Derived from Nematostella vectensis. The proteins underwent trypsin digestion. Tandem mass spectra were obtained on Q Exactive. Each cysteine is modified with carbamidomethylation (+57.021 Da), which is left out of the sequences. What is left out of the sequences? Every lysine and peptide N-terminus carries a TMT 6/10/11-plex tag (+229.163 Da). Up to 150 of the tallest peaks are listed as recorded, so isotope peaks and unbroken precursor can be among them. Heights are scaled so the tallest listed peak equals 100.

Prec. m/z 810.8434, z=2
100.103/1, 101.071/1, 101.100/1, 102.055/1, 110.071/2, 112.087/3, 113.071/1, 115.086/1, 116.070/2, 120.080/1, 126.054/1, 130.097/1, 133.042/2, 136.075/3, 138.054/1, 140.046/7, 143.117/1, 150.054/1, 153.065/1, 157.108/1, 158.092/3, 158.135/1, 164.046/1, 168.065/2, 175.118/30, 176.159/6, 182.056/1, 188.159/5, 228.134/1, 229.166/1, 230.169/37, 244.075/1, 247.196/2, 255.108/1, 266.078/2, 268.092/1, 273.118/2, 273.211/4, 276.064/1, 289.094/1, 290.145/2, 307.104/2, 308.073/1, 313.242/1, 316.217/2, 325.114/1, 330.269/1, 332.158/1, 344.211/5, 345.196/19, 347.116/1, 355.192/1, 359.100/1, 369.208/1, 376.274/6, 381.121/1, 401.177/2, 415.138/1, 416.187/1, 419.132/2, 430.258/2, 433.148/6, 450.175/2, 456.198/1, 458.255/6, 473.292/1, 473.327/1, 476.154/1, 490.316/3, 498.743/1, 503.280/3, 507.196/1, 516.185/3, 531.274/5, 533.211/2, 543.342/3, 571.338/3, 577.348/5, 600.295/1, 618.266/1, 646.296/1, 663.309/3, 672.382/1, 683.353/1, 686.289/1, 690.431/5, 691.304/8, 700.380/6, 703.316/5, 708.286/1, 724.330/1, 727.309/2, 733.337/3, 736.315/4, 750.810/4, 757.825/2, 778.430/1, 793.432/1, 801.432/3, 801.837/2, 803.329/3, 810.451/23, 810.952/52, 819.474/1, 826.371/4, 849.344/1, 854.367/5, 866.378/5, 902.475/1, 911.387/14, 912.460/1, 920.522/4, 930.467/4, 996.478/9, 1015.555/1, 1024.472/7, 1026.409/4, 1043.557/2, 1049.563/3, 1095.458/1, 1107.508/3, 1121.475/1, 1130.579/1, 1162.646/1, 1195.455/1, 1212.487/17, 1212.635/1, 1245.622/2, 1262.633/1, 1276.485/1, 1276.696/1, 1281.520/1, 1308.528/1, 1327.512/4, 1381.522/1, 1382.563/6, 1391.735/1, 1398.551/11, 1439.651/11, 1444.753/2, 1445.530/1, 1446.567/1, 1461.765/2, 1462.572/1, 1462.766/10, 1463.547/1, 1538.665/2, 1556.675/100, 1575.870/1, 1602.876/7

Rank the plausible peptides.
- DWCYGIM(+15.99)CDR [99%]

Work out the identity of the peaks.
112.087: immonium R-NH3; 133.042: immonium C(cam); 136.075: immonium Y; 157.108: y1-H2O; 158.092: y1-NH3; 175.118: y1; 230.169: tag ion; 273.118: y2-NH3; 290.145: y2; 345.196: b1; 381.121: internal CYG; 433.148: y3-NH3; 450.175: y3; 503.280: a2; 531.274: b2; 533.211: y4-CH4SO; 646.296: y5-CH4SO; 663.309: a3; 691.304: b3; 703.316: y6-CH4SO; 801.837: precursor-H2O++; 826.371: a4; 854.367: b4; 866.378: y7-CH4SO; 911.387: b5; 996.478: a6; 1024.472: b6; 1026.409: y8-CH4SO; 1107.508: b7-CH4SO; 1212.487: y9-CH4SO; 1276.485: y9; 1382.563: b9-CH4SO; 1446.567: b9

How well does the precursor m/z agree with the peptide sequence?
Against the calculated m/z of 810.8440, the error is -0.7 ppm.

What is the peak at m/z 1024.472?
The m/z 1024.472 peak is b6, meaning the first 6 residues (DWCYGI), charge 1+.

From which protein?
Uncharacterized protein (NEMVEDRAFT_v1g214960, A7SNH9), residues 936 to 945.

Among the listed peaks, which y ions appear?
y1, y2, y3 and y9.